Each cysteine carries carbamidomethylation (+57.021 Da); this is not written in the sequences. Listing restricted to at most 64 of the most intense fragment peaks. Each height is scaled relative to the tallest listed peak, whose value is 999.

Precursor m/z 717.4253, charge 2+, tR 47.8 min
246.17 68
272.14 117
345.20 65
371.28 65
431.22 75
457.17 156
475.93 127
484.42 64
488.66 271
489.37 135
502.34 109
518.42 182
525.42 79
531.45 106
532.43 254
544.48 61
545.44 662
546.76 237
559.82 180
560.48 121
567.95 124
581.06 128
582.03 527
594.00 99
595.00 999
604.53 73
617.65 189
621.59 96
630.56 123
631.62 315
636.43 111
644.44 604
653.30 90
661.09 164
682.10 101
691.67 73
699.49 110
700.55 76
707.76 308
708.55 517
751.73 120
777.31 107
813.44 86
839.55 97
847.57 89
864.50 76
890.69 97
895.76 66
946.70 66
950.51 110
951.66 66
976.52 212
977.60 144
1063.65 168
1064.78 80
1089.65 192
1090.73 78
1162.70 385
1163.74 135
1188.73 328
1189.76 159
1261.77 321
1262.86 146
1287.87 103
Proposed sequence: no peptide assigned

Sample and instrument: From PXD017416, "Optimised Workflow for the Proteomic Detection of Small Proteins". Sample: Bacillus subtilis subsp. subtilis str. 168. Experimental condition: strain: 168 trp+; material: cells (intracellular proteins); extract: Lys-C digest; method: LTQ Orbitrap Elite, CID. The spectra were recorded with CID fragmentation. Low-resolution MS/MS; allow 0.5 m/z on fragment masses.